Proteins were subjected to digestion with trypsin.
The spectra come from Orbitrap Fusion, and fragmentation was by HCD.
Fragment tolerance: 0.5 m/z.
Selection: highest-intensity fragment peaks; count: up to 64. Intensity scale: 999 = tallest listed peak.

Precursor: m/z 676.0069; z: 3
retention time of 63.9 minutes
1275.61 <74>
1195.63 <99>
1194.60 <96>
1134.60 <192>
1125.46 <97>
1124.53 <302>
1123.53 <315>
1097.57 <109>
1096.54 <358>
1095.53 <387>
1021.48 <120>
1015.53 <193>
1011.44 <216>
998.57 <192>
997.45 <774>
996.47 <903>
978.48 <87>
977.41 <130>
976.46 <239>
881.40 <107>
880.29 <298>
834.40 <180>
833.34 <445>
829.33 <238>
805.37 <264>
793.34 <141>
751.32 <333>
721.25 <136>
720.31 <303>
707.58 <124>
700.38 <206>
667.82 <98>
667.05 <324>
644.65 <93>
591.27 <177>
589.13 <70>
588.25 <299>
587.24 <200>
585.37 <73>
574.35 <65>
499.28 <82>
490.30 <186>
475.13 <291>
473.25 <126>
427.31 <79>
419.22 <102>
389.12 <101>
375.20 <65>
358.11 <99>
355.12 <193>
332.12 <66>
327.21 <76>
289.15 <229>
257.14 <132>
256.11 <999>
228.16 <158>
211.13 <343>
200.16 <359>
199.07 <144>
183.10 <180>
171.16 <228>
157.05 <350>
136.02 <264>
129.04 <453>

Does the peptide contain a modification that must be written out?
No, none to report.

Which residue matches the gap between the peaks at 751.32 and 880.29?
The gap is 128.97, which matches glutamate (E), residue mass 129.04.

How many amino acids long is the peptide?
17 residues in total.

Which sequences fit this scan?
KQQTVYGPLMEYIADNR 0.99

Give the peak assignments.
b2++ (129.04), y1-H2O (157.05), y6 (751.32), b12++ or a6 (720.31), y5 (588.25), y7 (880.29), y4 (475.13), immonium Y (136.02), b7 (805.37), y2 (289.15), y8 (1011.44), b9 (1015.53), y7 isotope (881.40), b9-H2O++ (499.28), b11 (1275.61), b5 (585.37), y5 isotope (589.13), b6++ (375.20)

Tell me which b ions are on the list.
b2, b5, b6, b7, b9 and b11.